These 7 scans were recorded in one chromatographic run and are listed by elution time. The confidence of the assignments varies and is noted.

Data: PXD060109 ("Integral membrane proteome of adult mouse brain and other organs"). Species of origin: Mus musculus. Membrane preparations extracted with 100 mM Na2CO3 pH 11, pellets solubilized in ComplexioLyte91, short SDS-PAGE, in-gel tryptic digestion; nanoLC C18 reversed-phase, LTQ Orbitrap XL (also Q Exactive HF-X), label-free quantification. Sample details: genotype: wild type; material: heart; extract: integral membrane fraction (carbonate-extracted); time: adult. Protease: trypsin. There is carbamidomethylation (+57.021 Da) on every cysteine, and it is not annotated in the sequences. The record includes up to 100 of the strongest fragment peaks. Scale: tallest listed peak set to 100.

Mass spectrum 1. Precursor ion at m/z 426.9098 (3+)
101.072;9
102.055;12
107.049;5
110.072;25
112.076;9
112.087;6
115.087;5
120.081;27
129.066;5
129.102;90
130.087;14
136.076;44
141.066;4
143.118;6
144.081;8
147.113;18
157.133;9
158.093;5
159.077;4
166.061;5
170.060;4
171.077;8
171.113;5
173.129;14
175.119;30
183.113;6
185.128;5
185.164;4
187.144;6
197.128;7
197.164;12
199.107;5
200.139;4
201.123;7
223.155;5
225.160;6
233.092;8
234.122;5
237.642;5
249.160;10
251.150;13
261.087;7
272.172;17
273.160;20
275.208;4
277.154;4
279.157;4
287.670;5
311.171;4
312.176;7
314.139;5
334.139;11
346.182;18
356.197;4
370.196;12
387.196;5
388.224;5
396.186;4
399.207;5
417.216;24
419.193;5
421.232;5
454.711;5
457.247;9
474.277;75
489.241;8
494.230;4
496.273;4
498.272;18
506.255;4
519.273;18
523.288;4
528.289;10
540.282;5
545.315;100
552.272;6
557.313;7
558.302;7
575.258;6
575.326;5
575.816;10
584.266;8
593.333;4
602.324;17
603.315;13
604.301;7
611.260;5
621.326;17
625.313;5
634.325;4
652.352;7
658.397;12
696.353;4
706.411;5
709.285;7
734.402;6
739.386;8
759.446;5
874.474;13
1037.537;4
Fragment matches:
y1 +K: 147.113
y4 +GNR: 474.277
y4++: 237.642
y5 +A: 545.315
y5++: 273.160
y6 +L: 658.397
y7 +T: 759.446
y8 +S[Formyl]: 874.474
y9 +Y: 1037.537
y9++: 519.273
y10++ +I: 575.816
b5: 621.326
b6 +L: 734.402
y1-H2O: 129.102
y1-NH3: 130.087
y4-NH3: 457.247
y5-NH3: 528.289
b2-NH3: 225.160
b3-NH3: 388.224
b5-H2O: 603.315
b5-NH3: 604.301
b10-NH3++: 558.302
a5: 593.333
a6: 706.411
precursor-NH3+++: 421.232
int(AGNR): 399.207
R-NH3 immonium: 112.087
Y immonium: 136.076
Sequence: KIYS[Formyl]TLAGNRK [fairly high]
Modified residues: formylation on S4 | Precursor mass error: -1.3 ppm | Residues the ladder does not order: G8-R10

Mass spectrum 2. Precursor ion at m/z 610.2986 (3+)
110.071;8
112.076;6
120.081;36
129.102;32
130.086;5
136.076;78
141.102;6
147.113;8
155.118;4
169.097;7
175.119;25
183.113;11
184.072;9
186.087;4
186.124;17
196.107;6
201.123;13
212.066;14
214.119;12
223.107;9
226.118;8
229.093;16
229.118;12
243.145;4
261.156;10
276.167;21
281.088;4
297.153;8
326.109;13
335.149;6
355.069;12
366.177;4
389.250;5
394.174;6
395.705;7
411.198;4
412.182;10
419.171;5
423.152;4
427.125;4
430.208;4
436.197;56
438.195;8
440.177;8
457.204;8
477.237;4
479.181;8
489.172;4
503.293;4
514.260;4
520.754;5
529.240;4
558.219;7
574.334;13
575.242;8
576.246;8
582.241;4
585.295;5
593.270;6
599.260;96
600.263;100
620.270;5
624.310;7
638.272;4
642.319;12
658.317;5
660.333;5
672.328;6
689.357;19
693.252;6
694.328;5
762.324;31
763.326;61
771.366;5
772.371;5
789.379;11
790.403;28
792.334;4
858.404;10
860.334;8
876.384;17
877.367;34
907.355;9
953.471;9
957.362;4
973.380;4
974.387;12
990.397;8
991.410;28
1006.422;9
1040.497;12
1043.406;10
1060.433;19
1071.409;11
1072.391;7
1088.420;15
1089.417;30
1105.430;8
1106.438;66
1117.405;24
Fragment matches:
y1 +K: 147.113
y2 +N: 261.156
y3 +K: 389.250
y4 +N: 503.293
y5 +A: 574.334
y6 +D: 689.357
y7 +T: 790.403
y7++: 395.705
y8 +Y: 953.471
y8++: 477.237
y9 +S: 1040.497
y9++: 520.754
y12++ +AGF: 658.317
b5: 514.260
b6 +A: 585.295
b7 +G: 642.319
y1-H2O: 129.102
y1-NH3: 130.086
y2-H2O: 243.145
y6-NH3: 672.328
b3-H2O: 297.153
b7-H2O: 624.310
b9-H2O: 858.404
F immonium: 120.081
Y immonium: 136.076
Sequence: KT[Formyl]GQAAGFSYTDANKNK [medium]; or [Formyl]-KTGQAAGFSYTDANKNK [very low]; or K[Formyl]TGQAAGFSYTDANKNK [very low]
The fragments leave the site open.

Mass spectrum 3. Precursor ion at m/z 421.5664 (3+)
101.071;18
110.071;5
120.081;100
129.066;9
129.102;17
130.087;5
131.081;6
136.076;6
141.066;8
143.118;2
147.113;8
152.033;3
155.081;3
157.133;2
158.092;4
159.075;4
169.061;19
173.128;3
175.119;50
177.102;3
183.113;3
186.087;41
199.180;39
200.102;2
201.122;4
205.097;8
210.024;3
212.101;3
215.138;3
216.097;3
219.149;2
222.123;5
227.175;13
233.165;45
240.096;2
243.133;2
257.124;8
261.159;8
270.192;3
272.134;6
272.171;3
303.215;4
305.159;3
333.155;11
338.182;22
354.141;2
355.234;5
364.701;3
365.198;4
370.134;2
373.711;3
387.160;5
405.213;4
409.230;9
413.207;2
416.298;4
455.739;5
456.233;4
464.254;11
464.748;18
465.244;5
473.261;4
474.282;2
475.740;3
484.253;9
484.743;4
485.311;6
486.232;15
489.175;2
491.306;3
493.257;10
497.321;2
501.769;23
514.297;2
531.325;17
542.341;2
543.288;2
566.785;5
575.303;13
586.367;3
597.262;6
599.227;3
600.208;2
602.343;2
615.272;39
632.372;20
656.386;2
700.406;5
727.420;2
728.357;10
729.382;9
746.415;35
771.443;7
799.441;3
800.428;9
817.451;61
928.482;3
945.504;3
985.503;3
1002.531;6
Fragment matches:
y1 +R: 175.119
y2 +K: 303.215
y3 +L: 416.298
y4 +S[Formyl]: 531.325
y5 +T: 632.372
y6 +N: 746.415
y6++: 373.711
y7 +A: 817.451
y7++: 409.230
y8 +Q: 945.504
y8++: 473.261
y9 +G: 1002.531
y9++: 501.769
y10++ +F: 575.303
b2 +IF: 261.159
y1-NH3: 158.092
y4-NH3: 514.297
y6-NH3: 729.382
y6-NH3++: 365.198
y7-H2O: 799.441
y7-NH3: 800.428
y8-NH3: 928.482
y8-H2O++: 464.254
y8-NH3++: 464.748
y9-NH3: 985.503
y9-NH3++: 493.257
y10-NH3++: 566.785
a2: 233.165
int(FG-CO): 177.102
int(GQ): 186.087
int(QA): 200.102
int(FG): 205.097
int(NT): 216.097
int(GQA): 257.124
int(FGQ): 333.155
Q immonium: 101.071
F immonium: 120.081
Sequence: IFGQANTS[Formyl]LKR [fairly high]
Modified residues: formylation on S8 | Precursor mass error: -0.4 ppm | Residues the ladder does not order: none

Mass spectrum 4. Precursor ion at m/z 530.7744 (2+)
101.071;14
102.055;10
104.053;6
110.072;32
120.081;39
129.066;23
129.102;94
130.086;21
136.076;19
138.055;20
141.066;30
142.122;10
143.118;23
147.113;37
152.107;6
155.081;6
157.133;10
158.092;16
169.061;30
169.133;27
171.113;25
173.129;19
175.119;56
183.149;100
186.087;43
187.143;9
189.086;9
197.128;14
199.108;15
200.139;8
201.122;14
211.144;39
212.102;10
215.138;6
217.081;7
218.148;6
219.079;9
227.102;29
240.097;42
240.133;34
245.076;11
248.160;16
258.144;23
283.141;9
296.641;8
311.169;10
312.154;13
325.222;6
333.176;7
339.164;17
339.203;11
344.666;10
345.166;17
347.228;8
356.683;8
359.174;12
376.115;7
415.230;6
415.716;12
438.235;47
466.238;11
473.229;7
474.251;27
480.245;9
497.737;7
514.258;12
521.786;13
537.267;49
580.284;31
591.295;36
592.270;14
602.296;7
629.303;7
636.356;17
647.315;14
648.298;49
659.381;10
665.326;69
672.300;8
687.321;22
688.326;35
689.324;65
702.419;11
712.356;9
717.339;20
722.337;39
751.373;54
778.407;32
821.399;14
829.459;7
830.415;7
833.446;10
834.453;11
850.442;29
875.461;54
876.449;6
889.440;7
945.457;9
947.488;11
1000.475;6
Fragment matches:
y1 +K: 147.113
y2 +A: 218.148
y3 +S[Formyl]: 333.176
y4 +F: 480.245
y5 +G: 537.267
y6 +Q: 665.326
y7 +I: 778.407
y8 +P: 875.461
y8++: 438.235
b2 +AN: 186.087
b3 +P: 283.141
y1-H2O: 129.102
y1-NH3: 130.086
y2-H2O: 200.139
y2-NH3: 201.122
y6-H2O: 647.315
y6-NH3: 648.298
b2-NH3: 169.061
a2: 158.092
int(PIQ): 339.203
Q immonium: 101.071
F immonium: 120.081
Sequence: ANPIQGFS[Formyl]AK [fairly high]
Modified residues: formylation on S8 | Precursor mass error: -0.6 ppm | Residues the ladder does not order: A1-N2

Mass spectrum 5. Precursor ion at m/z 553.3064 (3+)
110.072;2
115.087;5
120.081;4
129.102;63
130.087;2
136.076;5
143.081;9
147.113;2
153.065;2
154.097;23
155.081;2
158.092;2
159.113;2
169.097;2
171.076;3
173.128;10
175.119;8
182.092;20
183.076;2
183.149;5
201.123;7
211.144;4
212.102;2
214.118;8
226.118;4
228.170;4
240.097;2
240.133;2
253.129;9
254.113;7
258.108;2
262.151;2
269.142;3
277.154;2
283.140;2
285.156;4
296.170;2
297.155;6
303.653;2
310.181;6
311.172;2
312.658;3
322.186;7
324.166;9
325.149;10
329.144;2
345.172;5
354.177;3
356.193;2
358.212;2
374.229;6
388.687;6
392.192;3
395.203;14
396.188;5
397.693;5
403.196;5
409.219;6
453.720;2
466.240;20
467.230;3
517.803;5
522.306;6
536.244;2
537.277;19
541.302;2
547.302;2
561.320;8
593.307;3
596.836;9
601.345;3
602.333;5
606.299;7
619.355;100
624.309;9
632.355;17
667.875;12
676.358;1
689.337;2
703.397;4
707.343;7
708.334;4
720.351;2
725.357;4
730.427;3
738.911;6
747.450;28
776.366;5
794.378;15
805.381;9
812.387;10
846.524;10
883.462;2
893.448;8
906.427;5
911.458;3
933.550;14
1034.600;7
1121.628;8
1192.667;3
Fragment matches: nothing assigned
Sequence: no reliable match

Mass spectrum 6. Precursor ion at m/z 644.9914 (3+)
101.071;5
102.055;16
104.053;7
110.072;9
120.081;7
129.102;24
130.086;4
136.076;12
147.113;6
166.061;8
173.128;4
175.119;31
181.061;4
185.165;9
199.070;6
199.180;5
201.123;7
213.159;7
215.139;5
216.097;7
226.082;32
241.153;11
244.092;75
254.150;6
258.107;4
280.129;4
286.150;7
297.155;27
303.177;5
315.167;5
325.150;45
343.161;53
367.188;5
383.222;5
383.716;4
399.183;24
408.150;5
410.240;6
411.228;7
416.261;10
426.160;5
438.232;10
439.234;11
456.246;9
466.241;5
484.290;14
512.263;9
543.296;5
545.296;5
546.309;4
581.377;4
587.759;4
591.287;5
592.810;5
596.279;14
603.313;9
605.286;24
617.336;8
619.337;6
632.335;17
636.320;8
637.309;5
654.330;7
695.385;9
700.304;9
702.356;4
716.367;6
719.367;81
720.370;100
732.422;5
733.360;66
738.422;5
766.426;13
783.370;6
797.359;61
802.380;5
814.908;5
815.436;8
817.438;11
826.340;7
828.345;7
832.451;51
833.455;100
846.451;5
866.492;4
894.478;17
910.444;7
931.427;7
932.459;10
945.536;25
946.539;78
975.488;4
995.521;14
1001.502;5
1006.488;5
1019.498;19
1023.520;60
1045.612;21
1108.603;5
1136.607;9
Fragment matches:
y1 +R: 175.119
y2 +Q: 303.177
y3 +Y: 466.241
y5 +SM[Oxidation]: 700.304
y6 +P: 797.359
y6++: 399.183
y7 +L: 910.444
b2 +VL: 213.159
b4 +S[Formyl]R: 484.290
b6 +PN: 695.385
b7 +A: 766.426
b7++: 383.716
b8 +Q: 894.478
b9 +E: 1023.520
b9++: 512.263
b10 +L: 1136.607
b11++ +P: 617.336
y2-NH3: 286.150
y6-CH4SO: 733.360
y7-CH4SO: 846.451
y8-CH4SO: 975.488
b8-NH3++: 439.234
b9-NH3: 1006.488
a2: 185.165
a7: 738.422
a9: 995.521
a10: 1108.603
Q immonium: 101.071
E immonium: 102.055
M immonium: 104.053
Y immonium: 136.076
Sequence: VLS[Formyl]RPNAQELPSM[Oxidation]YQR [low]; or [Formyl]-VLSRPNAQELPSM[Oxidation]YQR [very low]
The fragments leave the site open.

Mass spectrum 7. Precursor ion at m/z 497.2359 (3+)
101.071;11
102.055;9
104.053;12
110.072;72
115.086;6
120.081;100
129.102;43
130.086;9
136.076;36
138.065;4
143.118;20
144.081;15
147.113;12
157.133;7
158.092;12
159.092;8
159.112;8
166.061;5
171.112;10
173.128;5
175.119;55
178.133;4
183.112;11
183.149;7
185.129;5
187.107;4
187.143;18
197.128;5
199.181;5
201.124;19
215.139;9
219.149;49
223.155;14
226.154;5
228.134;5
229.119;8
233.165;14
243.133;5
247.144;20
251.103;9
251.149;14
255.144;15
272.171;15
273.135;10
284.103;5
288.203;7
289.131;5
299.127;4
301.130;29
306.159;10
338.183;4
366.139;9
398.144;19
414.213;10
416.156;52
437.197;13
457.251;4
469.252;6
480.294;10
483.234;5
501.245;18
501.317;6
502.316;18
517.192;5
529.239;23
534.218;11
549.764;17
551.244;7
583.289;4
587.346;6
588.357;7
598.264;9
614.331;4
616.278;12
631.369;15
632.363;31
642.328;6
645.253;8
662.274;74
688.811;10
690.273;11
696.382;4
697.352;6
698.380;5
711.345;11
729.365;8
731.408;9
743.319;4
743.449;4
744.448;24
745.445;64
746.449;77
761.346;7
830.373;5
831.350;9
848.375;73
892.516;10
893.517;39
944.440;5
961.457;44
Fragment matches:
y1 +R: 175.119
y2 +M: 306.159
y3 +M: 437.197
y4 +N[Ammonia-loss]: 534.218
y5 +Q: 662.274
y6 +V: 761.346
y7 +S: 848.375
y8 +I: 961.457
y9++ +H: 549.764
y11++ +DY: 688.811
b2 +LD: 229.119
b4 +YH: 529.239
b5 +I: 642.328
b6 +S: 729.365
y1-NH3: 158.092
y2-NH3: 289.131
y4-NH3: 517.192
y5-NH3: 645.253
y7-H2O: 830.373
y7-NH3: 831.350
y8-NH3: 944.440
b6-H2O: 711.345
a2: 201.124
a4: 501.245
a5: 614.331
int(HIS): 338.183
int(YHI): 414.213
int(DYH): 416.156
Q immonium: 101.071
M immonium: 104.053
H immonium: 110.072
Y immonium: 136.076
Sequence: LDYHISVQN[Ammonia-loss]MMR [low]; or LDYHISVQ[Ammonia-loss]NMMR [very low]
The fragments leave the site open.